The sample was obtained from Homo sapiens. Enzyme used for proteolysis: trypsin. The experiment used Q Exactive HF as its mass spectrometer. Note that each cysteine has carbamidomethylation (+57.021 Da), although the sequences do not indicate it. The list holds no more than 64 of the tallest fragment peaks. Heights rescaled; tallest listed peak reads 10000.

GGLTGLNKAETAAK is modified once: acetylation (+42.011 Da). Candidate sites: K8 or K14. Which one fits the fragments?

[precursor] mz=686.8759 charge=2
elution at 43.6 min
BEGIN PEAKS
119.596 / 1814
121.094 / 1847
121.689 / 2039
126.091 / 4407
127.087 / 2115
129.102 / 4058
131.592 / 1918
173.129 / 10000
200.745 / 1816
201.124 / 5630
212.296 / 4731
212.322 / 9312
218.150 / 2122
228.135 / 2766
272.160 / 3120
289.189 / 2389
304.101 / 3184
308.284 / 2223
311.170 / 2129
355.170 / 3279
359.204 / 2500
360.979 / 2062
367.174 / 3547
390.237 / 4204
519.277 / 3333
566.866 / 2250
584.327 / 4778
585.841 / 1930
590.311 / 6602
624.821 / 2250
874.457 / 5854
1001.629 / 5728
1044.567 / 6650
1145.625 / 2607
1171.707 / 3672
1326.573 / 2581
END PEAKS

For y4 at 390.237, y5 at 519.277 and y6 at 590.311, K8 gives a match and placement on K14 gives none. Site: K8. Peptide: GGLTGLNK(ac)AETAAK.

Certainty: very strong
What each peak is: 126.091 K(ac)-17 immonium, 129.102 y1-18, 201.124 y2-17, 218.150 y2, 228.135 b3, 272.160 y3-17, 289.189 y3, 311.170 b4-18, 390.237 y4, 519.277 y5, 590.311 y6, 874.457 y8, 1044.567 y10, 1145.625 y11